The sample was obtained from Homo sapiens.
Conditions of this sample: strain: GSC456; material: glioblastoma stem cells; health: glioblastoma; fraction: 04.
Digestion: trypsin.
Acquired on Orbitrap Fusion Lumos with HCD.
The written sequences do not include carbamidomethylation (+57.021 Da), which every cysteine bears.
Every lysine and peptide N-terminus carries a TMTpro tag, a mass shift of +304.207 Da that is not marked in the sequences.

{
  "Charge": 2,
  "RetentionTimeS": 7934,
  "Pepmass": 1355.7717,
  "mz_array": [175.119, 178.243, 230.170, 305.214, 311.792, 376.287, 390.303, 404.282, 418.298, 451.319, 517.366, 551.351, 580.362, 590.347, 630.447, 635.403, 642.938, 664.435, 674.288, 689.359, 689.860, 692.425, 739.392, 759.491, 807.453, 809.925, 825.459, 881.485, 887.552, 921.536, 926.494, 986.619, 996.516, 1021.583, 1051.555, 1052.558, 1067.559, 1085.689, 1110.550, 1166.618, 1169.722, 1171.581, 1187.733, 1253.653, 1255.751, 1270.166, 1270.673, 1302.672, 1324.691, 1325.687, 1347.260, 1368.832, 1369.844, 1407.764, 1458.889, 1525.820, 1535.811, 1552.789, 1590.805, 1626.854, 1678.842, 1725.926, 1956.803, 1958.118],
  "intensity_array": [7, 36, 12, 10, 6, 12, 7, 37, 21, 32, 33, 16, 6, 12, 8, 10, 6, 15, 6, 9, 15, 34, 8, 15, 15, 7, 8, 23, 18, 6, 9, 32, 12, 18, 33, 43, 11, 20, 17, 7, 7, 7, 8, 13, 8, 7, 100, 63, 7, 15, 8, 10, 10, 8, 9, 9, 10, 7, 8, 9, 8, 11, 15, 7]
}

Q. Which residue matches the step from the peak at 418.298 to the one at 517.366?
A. Gap of 99.068 observed, consistent with residue mass 99.068 for valine (V).

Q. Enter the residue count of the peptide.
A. Peptide length = 20 residues.

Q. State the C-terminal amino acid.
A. Lysine, i.e. K.

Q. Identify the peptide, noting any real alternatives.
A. LVLEQVVTSIASVADTAEEK (secure)

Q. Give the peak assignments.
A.
305.21 tag ion
390.30 a1
418.30 b1
451.32 y1
517.37 b2
580.36 y2
630.45 b3
759.49 b4
881.49 y5
887.55 b5
986.62 b6
996.52 y6
1067.56 y7
1085.69 b7
1166.62 y8
1253.65 y9
1255.75 b9-H2O
1324.69 y10
1347.26 p-NH3 2+
1368.83 b10-H2O
1369.84 b10-H2O isotope

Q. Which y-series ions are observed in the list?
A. y1, y2, y5, y6, y7, y8, y9 and y10.

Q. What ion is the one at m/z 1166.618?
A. Assignment for m/z 1166.618: y8, i.e. the last 8 residues (VADTAEEK), charge 1+.

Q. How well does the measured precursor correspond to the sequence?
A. Taking 1355.7721 as the calculated m/z, the error equals -0.3 ppm.

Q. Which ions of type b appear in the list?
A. b1, b2, b3, b4, b5, b6 and b7.